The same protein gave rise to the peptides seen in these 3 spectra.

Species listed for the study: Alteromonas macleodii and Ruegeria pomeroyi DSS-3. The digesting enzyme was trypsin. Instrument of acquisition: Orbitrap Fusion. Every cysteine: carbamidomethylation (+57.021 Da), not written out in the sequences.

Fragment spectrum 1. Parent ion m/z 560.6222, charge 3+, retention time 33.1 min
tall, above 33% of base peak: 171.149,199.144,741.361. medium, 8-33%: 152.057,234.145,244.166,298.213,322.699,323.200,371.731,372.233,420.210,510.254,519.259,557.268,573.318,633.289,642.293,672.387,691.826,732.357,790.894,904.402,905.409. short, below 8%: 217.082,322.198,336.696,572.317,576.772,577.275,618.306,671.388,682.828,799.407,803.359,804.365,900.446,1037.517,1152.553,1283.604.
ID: VVVVMDHTNKHGESK (prob. 0.99)
Fragment matches: [(171.149, "a2"), (199.144, "b2"), (217.082, "internal-ES"), (234.145, "y2"), (298.213, "b3"), (420.210, "y4"), (510.254, "y9-H2O^2"), (519.259, "y9^2"), (557.268, "y5"), (576.772, "y10^2"), (577.275, "y10^2+i"), (633.289, "y11-H2O^2"), (642.293, "y11^2"), (682.828, "y12-H2O^2"), (691.826, "y12^2"), (732.357, "y13-H2O^2"), (741.361, "y13^2"), (790.894, "y14^2"), (799.407, "y7"), (900.446, "y8"), (1037.517, "y9"), (1152.553, "y10")]

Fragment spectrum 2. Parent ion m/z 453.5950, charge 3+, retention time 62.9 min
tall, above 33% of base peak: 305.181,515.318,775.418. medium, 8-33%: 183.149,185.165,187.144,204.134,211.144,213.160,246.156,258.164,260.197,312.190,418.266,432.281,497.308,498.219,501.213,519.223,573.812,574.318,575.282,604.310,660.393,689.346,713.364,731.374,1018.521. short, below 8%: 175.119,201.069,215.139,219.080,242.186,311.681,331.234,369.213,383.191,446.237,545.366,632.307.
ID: VLKECTLPLTGK (prob. 0.99)
Fragment matches: [(183.149, "internal-LP-CO"), (185.165, "a2"), (187.144, "internal-TL-CO"), (204.134, "y2"), (211.144, "internal-LP"), (213.160, "b2"), (215.139, "internal-TL"), (242.186, "internal-LK"), (258.164, "y5^2"), (305.181, "y3"), (312.190, "internal-TLP"), (369.213, "internal-PLTG"), (418.266, "y4"), (497.308, "y5-H2O"), (515.318, "y5"), (519.223, "internal-KECT"), (573.812, "y10^2"), (713.364, "b6-H2O"), (731.374, "b6"), (1018.521, "y9")]
Looks chimeric with: MDDLTAIK/2 at m/z 453.73, with y2 260.197, y3 331.234, y4 432.281, y5 545.366, y6 660.393, y7 775.418

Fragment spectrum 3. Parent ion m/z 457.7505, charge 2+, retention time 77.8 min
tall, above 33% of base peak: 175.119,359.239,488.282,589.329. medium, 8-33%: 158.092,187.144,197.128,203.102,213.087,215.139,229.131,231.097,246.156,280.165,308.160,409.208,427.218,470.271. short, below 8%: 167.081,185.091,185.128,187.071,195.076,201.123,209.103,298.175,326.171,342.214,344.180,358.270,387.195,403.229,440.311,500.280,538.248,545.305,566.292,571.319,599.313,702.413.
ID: (-17.03)-QTITELAR (prob. 0.99)
Fragment matches: [(158.092, "y1-NH3"), (175.119, "y1"), (185.091, "a2"), (185.128, "internal-LA"), (187.144, "internal-TI-CO"), (195.076, "b2-H2O"), (197.128, "internal-TI-H2O"), (203.102, "internal-TE-CO"), (213.087, "b2"), (215.139, "internal-TI"), (229.131, "y2-NH3"), (231.097, "internal-TE"), (246.156, "y2"), (298.175, "a3"), (308.160, "b3-H2O"), (326.171, "b3"), (342.214, "y3-NH3"), (344.180, "internal-ITE"), (359.239, "y3"), (409.208, "b4-H2O"), (427.218, "b4"), (470.271, "y4-H2O"), (488.282, "y4"), (538.248, "b5-H2O"), (571.319, "y5-H2O"), (589.329, "y5"), (702.413, "y6")]

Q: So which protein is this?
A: 3-oxoadipate CoA-succinyl transferase, beta subunit (dxnH, Q5LNX0, Ruegeria pomeroyi).

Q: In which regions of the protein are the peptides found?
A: QTITELAR (71-78), VVVVMDHTNKHGESK (138-152), VLKECTLPLTGK (153-164).

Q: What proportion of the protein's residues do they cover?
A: Coverage by residue: 35 of 208 (17%).